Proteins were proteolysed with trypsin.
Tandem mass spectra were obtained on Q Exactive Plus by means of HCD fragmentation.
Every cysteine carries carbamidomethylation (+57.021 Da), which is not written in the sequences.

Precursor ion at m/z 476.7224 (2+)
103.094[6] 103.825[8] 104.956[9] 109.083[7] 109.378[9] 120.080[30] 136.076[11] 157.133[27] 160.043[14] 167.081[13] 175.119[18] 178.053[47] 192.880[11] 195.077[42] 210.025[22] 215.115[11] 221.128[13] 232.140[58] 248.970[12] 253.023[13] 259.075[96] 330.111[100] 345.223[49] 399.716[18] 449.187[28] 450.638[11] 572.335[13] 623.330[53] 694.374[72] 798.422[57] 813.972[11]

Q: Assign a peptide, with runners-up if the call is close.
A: [-17.0265]-QM[+15.9949]AFMLGR
Match probability: 99%

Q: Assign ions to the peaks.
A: 175.12: y1+, 232.14: y2+, 345.22: y3+, 623.33: y5+, 694.37: y6+, 259.08: b2+, 330.11: b3+, 215.12: y2-NH3+, 195.08: b2-CH4SO+, 120.08: F immonium

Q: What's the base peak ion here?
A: The annotation at m/z 330.111 is b3+, which stands for the first 3 residues (QMA), charge 1+.

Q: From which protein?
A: 26S proteasome non-ATPase regulatory subunit 2 (PSMD2, Q13200), residues 293 to 300.

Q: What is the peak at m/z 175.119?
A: At m/z 175.119 the ion is y1+, which denotes the last residue (R), charge 1+.

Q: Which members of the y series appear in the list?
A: y1, y2, y3, y5 and y6.